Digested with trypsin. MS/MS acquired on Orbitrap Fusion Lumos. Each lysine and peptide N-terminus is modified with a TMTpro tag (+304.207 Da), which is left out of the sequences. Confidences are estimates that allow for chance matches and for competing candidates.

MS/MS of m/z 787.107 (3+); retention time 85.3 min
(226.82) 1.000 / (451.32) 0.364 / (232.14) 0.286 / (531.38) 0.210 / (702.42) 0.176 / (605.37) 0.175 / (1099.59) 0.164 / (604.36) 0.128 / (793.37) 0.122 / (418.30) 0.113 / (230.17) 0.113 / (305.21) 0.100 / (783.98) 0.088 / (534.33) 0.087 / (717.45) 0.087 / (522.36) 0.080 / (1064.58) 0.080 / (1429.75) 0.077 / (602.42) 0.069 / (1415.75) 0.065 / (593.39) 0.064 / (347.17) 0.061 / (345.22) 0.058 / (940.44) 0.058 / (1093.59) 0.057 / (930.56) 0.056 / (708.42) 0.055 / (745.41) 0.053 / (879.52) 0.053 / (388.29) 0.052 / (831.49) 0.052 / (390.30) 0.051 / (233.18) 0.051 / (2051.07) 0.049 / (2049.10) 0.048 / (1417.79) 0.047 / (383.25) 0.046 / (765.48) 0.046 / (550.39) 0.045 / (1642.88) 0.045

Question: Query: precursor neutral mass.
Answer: 2358.299 Da, obtained as 3 × (m/z − 1.00728).

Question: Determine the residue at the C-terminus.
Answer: Arginine, written R.

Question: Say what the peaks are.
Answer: 232.14 [y2 +GR]; 347.17 [y3 +N(deam)]; 793.37 [y7]; 940.44 [y8 +F]; 1429.75 [y10 +GK]; 1642.88 [y12 +NV]; 604.36 [b3 +GLE]; 717.45 [b4 +I]; 831.49 [b5 +N]; 930.56 [b6 +V]; 783.98 [b9(2+) +GKF]; 1064.58 [b14(2+)]; 305.21 [tag ion]

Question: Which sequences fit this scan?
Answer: GLEINVGKFPFMAN(deam)GR, probability 98%

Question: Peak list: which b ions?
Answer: b3, b4, b5, b6, b9 and b14.

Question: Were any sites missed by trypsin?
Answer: The chain stayed uncut after K8, which makes 1.

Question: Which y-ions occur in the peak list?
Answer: y2, y3, y7, y8, y10 and y12.

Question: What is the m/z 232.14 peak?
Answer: Ion: y2. m/z: 232.14. Corresponds to the last 2 residues (GR), charge 1+.